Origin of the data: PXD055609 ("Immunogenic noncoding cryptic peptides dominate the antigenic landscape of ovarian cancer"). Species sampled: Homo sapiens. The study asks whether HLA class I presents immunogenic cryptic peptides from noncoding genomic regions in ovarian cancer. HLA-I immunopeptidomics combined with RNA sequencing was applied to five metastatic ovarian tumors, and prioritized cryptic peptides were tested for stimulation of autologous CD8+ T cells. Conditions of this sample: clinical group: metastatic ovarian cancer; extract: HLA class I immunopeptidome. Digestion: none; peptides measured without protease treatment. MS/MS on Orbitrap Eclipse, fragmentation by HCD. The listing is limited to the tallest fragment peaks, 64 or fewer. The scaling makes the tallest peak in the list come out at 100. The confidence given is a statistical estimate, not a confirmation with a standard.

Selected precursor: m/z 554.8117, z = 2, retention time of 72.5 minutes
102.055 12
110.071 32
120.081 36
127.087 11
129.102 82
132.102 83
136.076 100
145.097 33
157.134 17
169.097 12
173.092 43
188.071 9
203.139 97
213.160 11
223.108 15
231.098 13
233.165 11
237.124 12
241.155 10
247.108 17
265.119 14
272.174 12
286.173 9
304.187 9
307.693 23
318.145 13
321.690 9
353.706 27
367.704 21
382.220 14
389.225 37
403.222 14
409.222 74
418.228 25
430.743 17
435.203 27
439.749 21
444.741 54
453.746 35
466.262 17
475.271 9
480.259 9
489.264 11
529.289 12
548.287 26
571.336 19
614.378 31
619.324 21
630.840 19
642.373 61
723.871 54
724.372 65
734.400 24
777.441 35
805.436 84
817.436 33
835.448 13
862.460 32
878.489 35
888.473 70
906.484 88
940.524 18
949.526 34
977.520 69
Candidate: APGRFIYTAL [99%]
Mods: none | Molecular formula: C53H81N13O13 | Monoisotopic mass: 1107.6077 Da | Intensity explained: 60% | Cleavages seen: 7 of 9 | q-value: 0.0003 | Source protein: Transcription factor COE2 (EBF2, Q9HAK2) | Taxon: Homo sapiens | Neutral mass: 1107.609 Da | Order taken from the database: A1-P2, G3-R4
Matched peaks: 120.081 immonium F; 132.102 y1; 136.076 immonium Y; 145.097 internal TA-CO; 169.097 b2; 173.092 internal TA; 203.139 y2; 237.124 internal YT-CO; 247.108 internal YT-H2O; 265.119 internal YT; 286.173 y3-H2O; 304.187 y3; 321.690 b6^2+; 382.220 b4; 403.222 b7^2+; 444.741 b8-H2O^2+; 453.746 b8^2+; 480.259 b9-H2O^2+; 489.264 b9^2+; 529.289 b5; 571.336 internal PGRFI; 614.378 a6; 642.373 b6; 734.400 internal PGRFIY; 777.441 a7; 805.436 b7; 878.489 a8; 888.473 b8-H2O; 906.484 b8; 940.524 y8; 949.526 a9; 977.520 b9